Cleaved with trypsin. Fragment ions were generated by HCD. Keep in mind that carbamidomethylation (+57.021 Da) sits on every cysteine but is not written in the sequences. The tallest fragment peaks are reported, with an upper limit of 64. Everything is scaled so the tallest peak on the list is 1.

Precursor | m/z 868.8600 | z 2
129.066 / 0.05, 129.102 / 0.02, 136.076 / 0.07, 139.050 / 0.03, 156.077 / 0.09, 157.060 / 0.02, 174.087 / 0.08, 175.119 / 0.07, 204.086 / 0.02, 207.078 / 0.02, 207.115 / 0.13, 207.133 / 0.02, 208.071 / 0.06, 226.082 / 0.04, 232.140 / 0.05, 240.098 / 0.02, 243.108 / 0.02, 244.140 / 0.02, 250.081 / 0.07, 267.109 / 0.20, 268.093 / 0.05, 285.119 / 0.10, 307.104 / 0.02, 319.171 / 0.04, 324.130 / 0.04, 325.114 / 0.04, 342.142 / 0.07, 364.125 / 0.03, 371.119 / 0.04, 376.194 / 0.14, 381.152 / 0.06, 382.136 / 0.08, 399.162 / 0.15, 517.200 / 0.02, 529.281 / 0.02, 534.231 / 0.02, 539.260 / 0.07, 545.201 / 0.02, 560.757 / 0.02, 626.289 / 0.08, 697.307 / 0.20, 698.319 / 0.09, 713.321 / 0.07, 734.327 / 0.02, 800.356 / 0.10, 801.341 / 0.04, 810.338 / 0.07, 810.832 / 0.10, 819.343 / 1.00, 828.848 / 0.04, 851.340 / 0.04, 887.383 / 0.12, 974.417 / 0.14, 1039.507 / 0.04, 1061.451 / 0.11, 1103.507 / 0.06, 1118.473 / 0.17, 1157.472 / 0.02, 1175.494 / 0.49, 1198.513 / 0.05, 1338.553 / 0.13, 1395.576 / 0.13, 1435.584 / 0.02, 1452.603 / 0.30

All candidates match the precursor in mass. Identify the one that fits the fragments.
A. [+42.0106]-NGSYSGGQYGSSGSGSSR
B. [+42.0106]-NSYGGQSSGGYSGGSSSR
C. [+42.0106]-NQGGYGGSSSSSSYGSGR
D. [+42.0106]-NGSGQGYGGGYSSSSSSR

Answer: C

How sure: high
Assignments: 175.12 (y1) | 232.14 (y2) | 319.17 (y3) | 376.19 (y4) | 539.26 (y5) | 626.29 (y6) | 713.32 (y7) | 800.36 (y8) | 887.38 (y9) | 974.42 (y10) | 1061.45 (y11) | 1118.47 (y12) | 1175.49 (y13) | 1338.55 (y14) | 1395.58 (y15) | 1452.60 (y16) | 157.06 (b1) | 285.12 (b2) | 342.14 (b3) | 399.16 (b4) | 1157.47 (y13-H2O) | 1435.58 (y16-NH3) | 267.11 (b2-H2O) | 268.09 (b2-NH3) | 324.13 (b3-H2O) | 325.11 (b3-NH3) | 381.15 (b4-H2O) | 382.14 (b4-NH3) | 545.20 (b5-NH3) | 129.07 (a1) | 243.11 (int. QGG) | 136.08 (imm. Y)